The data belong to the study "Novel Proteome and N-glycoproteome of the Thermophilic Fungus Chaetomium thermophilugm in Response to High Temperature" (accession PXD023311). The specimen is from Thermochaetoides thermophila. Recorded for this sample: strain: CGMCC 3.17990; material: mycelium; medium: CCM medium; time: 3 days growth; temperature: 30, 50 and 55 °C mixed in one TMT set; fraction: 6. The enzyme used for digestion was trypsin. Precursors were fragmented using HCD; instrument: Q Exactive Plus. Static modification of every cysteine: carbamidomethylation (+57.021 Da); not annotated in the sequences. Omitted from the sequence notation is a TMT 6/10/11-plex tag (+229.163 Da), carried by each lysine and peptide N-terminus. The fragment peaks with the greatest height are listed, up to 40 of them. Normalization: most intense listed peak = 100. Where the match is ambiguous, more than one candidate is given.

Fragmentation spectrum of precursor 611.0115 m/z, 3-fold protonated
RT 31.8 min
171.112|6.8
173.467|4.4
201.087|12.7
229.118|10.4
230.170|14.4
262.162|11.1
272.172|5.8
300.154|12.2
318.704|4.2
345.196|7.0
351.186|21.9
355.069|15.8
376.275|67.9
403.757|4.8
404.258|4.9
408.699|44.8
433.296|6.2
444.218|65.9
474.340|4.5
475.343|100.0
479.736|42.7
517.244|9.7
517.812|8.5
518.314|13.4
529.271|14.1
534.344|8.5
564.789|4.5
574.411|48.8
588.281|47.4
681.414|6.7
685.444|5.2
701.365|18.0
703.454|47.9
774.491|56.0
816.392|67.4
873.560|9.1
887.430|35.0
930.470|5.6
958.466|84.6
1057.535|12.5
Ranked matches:
#1 N[+0.9840]GDAIDAAVAEVVK	confident
Calculated monoisotopic mass: 1830.0140 Da | Mass error: -0.7 ppm | Share of listed intensity explained: 70% | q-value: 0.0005 | Source protein: Uncharacterized protein (CTHT_0044120, G0S908) | Location: 147-160 | Species: Chaetomium thermophilum | Neutral mass: 1830.013 Da | Stretches of unproven order: G2-D3
Labelled peaks: 376.275 [y(1)] | 475.343 [y(2)] | 574.411 [y(3)] | 703.454 [y(4)] | 774.491 [y(5)] | 873.560 [y(6)] | 345.196 [b(1)] | 517.244 [b(3)] | 588.281 [b(4)] | 701.365 [b(5)] | 816.392 [b(6)] | 887.430 [b(7)] | 958.466 [b(8)] | 1057.535 [b(9)] | 685.444 [y(4)-H2O] | 930.470 [a(8)] | 171.112 [internal AV] | 201.087 [internal AE] | 229.118 [internal ID] | 300.154 [internal DAI] | 230.170 [intact tag]